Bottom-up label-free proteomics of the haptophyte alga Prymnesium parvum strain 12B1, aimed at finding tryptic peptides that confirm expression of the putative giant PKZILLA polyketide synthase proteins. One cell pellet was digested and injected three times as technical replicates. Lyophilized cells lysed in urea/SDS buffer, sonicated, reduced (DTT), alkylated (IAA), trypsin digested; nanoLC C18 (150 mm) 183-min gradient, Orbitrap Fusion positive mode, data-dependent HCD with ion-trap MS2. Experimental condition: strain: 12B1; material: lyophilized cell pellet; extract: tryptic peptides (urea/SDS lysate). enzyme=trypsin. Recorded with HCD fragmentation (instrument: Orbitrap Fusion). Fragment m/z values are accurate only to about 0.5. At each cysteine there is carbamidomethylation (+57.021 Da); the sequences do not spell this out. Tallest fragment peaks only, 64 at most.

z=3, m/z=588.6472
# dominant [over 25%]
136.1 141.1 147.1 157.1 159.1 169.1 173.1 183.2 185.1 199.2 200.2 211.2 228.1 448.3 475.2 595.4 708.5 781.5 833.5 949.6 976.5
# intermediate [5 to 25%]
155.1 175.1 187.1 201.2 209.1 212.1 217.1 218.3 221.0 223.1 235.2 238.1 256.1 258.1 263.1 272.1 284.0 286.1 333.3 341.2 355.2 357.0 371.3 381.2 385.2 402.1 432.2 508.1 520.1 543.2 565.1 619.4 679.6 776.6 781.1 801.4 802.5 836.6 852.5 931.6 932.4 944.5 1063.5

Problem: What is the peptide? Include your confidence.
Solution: YVDGIALAQGPNYALAK (prob. 99%)

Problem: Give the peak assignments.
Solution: 136.1 immonium Y, 147.1 y1, 200.2 y2-18, 235.2 a2, 263.1 b2, 385.2 y4-17, 402.1 y4 or b8^2+, 543.2 b11^2+, 619.4 b6, 679.6 y6, 708.5 b14-18^2+, 776.6 y7, 833.5 y8, 931.6 b9

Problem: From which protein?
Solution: very-long-chain (3R)-3-hydroxyacyl-CoA dehydratase (AB1Y20_007234, A0AB34IUV9), residues 611 to 627.

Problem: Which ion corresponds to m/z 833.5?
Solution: The peak at m/z 833.5 is assigned to y8, which represents the last 8 residues (GPNYALAK), charge 1+.